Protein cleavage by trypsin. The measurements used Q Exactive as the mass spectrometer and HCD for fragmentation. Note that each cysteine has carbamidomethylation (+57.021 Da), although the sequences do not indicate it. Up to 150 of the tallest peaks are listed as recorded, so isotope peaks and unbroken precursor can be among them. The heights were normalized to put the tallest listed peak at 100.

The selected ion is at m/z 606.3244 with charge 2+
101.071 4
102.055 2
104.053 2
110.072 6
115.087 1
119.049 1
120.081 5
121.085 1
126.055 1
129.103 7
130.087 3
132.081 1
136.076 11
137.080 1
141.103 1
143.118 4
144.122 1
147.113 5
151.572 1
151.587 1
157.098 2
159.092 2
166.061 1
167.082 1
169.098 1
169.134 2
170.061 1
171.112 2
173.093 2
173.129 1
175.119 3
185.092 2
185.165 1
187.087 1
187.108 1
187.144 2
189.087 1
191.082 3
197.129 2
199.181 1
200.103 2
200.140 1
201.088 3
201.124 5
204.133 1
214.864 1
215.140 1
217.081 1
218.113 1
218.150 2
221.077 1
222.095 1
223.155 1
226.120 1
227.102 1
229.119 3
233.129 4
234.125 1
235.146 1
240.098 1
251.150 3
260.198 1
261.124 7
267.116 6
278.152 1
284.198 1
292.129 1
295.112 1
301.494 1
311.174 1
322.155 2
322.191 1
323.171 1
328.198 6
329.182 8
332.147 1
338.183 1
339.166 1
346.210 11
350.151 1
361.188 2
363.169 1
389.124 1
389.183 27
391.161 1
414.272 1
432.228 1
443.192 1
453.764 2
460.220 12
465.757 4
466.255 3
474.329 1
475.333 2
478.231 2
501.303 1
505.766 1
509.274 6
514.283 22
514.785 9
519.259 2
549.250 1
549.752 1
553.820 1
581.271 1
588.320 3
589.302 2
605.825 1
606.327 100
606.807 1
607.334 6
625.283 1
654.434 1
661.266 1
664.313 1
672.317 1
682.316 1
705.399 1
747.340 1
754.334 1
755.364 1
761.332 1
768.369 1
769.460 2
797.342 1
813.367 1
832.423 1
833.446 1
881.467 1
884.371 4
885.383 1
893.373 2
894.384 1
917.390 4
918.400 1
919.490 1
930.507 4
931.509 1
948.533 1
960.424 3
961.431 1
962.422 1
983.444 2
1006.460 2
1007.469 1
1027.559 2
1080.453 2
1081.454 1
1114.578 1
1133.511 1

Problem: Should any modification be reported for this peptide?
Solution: No, nothing to report.

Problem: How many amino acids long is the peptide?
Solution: Number of residues: 12.

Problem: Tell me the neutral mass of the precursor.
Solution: In daltons, 1210.634, from (m/z − 1.00728) × 2.

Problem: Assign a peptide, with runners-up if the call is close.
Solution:
1. PSPPQGFSPGLK (confidence 0.99)

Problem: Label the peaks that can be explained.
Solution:
m/z 147.113: y1 +K
m/z 260.198: y2 +L
m/z 414.272: y4 +PG
m/z 501.303: y5 +S
m/z 705.399: y7 +GF
m/z 833.446: y8 +Q
m/z 930.507: y9 +P
m/z 465.757: y9++
m/z 1027.559: y10 +P
m/z 514.283: y10++
m/z 185.092: b2 +PS
m/z 129.103: y1-H2O
m/z 130.087: y1-NH3
m/z 505.766: y10-NH3++
m/z 167.082: b2-H2O
m/z 361.188: b4-H2O
m/z 157.098: a2
m/z 606.327: p++
m/z 101.071: immonium Q
m/z 120.081: immonium F
m/z 121.085: immonium F iso1
m/z 466.255: y9++ iso1
m/z 514.785: y10++ iso1
m/z 931.509: y9 iso1

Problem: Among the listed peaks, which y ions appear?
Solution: y1, y2, y4, y5, y7, y8, y9 and y10.

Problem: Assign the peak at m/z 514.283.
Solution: Peak at m/z 514.283, assigned y10++: the last 10 residues (PPQGFSPGLK), charge 2+.

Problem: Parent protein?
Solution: Nicastrin (NCSTN, A0A8V1A555, Gallus gallus), residues 137 to 148; the same sequence is also encoded elsewhere (other genes: 1).

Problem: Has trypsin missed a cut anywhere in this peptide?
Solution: No missed sites.